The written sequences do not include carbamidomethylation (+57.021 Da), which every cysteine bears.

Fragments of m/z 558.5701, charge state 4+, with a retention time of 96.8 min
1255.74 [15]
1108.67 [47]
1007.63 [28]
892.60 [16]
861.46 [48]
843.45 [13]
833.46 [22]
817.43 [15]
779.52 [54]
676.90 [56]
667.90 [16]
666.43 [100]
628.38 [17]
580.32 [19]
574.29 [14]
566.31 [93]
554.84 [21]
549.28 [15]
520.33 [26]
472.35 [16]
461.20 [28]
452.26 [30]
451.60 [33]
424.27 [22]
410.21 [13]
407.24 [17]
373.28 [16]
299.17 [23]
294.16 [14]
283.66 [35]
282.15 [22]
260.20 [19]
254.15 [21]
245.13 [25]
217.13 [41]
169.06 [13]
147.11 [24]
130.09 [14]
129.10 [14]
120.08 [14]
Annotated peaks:
| m/z | ion |
|---|---|
| 120.08 | imm(F) |
| 129.10 | y1-H2O |
| 130.09 | y1-NH3 |
| 147.11 | y1 |
| 169.06 | b2-H2O |
| 217.13 | int PF-CO |
| 245.13 | int PF |
| 260.20 | y2 |
| 282.15 | b3-H2O |
| 283.66 | b5-H2O^2 |
| 294.16 | int GHV |
| 299.17 | int GLQ |
| 373.28 | y3 |
| 407.24 | int LGHV |
| 410.21 | b4-H2O |
| 451.60 | y12^3 |
| 452.26 | int RPPT |
| 461.20 | int PFTD |
| 472.35 | y4 |
| 554.84 | y10^2 |
| 566.31 | b5-H2O |
| 574.29 | int PFTDL |
| 628.38 | y11^2 |
| 666.43 | y6 |
| 667.90 | y12-H2O^2 |
| 676.90 | y12^2 |
| 779.52 | y7 |
| 861.46 | b8-H2O |
| 892.60 | y8 |
| 1007.63 | y9 |
| 1108.67 | y10 |
| 1255.74 | y11 |
Candidate: EGLQRPPTPFTDLLGHVLLK, firm, 99%
Mods: none
Formula: C103H167N27O28
Monoisotopic mass: 2230.2474 Da
Intensity explained: 86%
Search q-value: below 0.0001
Precursor neutral mass: 2230.251 Da

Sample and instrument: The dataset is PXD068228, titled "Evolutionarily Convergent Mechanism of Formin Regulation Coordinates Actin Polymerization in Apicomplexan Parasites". Organism of origin: Toxoplasma gondii ME49. Digestion was done with trypsin. The measurements were made on Orbitrap Eclipse.